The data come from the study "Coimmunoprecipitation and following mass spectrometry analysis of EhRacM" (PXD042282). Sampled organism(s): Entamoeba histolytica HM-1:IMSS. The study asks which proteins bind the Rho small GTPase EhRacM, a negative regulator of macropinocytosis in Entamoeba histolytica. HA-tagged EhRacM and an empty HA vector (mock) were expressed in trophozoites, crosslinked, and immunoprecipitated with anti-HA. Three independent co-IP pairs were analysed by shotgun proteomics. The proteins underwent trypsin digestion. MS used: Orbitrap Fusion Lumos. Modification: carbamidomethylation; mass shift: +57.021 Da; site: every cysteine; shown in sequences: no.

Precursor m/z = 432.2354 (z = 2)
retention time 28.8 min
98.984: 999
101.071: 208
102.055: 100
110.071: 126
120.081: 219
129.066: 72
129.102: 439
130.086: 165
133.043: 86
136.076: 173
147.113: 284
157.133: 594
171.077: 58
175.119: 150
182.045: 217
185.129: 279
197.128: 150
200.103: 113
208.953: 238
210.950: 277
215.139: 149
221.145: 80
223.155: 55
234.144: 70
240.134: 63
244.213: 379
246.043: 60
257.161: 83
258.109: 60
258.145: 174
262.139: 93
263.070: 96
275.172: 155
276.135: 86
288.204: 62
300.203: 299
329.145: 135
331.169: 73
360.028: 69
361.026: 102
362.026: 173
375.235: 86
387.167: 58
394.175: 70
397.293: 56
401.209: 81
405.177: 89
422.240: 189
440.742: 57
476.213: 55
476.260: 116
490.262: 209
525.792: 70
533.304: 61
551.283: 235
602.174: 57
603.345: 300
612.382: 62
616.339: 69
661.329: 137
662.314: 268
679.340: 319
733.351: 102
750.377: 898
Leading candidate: IAQEFQK - 0.99
Modified residues: none; Elemental formula: C39H62N10O12; Precursor error: +1.6 ppm; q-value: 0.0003; From protein: Variant sh3 domain containing protein (EHI_110690, C4LUB6); Position in protein: 49-55; Order not shown by the fragments: none
Peak identities: 101.071 immonium Q; 102.055 immonium E; 120.081 immonium F; 129.102 y1-H2O; 130.086 y1-NH3; 147.113 y1; 157.133 a2; 185.129 b2; 257.161 y2-H2O; 258.145 y2-NH3; 275.172 y2; 329.145 AQE internal; 331.169 y5-H2O^2; 387.167 QEF-H2O internal; 405.177 QEF internal; 422.240 y3; 476.213 AQEF internal; 551.283 y4; 661.329 y5-H2O; 662.314 y5-NH3; 679.340 y5; 733.351 y6-NH3; 750.377 y6